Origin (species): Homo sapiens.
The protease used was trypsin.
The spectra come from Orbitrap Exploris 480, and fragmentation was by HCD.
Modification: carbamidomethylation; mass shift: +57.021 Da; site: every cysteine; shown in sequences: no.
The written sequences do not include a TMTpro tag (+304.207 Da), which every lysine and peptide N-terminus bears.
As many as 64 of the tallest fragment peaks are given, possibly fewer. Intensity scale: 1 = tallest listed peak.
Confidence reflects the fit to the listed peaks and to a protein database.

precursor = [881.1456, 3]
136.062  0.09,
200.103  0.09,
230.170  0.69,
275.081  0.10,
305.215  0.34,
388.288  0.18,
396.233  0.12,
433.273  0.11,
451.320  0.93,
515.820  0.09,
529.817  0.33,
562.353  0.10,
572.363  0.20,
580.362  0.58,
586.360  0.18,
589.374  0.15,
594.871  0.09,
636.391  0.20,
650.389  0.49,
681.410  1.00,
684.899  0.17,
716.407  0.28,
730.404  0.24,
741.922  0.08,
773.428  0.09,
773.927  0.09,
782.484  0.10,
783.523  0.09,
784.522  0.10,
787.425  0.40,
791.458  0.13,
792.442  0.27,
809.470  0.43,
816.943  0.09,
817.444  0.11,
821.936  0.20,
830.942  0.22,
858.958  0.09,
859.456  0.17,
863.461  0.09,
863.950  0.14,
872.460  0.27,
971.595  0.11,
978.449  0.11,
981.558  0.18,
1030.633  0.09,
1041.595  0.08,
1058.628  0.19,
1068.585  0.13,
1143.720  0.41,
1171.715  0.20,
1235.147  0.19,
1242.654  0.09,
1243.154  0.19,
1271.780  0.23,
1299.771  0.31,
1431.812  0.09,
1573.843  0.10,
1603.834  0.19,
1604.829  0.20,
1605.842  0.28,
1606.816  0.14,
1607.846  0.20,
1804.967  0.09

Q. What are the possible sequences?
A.
- QRPLTASLQCNSTAQTEK, probability 0.99

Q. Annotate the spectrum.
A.
200.103: int. AQ
275.081: int. CN
305.215: whole tag
396.233: y4-H2O(2+)
433.273: b1
451.320: y1
529.817: b7(2+)
562.353: y2-H2O
580.362: y2
586.360: b8(2+)
589.374: b2
650.389: b9(2+)
681.410: y3
730.404: b10(2+)
782.484: b4-NH3
787.425: b11(2+)
791.458: y4-H2O
792.442: y4-NH3
809.470: y4
821.936: b12-H2O(2+)
830.942: b12(2+)
872.460: b13-H2O(2+)
971.595: b6
981.558: y6
1030.633: a7
1041.595: b7-NH3
1058.628: b7
1068.585: y7
1143.720: a8
1171.715: b8
1271.780: a9
1299.771: b9
1573.843: b11